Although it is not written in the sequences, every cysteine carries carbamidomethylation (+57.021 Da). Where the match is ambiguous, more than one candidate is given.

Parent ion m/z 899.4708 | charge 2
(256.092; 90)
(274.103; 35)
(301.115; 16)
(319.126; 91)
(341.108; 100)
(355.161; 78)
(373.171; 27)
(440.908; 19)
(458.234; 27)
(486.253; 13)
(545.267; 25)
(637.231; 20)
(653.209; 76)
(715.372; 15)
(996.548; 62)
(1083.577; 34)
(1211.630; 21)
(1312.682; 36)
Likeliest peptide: GDTVLTQSPALAVSPGER
ID confidence: 99%
PTMs: none
Chemical formula: C76H128N22O28
Mass error: +0.1 ppm
Bond coverage: 8 of 17
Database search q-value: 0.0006
Neutral mass: 1796.927 Da
Explained peaks:
y4: 458.234
y5: 545.267
y10: 996.548
y12: 1211.630
y13: 1312.682
b3: 274.103
b4: 373.171
b5: 486.253
b11: 1083.577
b3-H2O: 256.092
b4-H2O: 355.161

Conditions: Material from Rattus norvegicus was analysed. Recorded for this sample: method: nanoLC-MS/MS, data-dependent acquisition, label-free. The protein sample was treated with trypsin for digestion.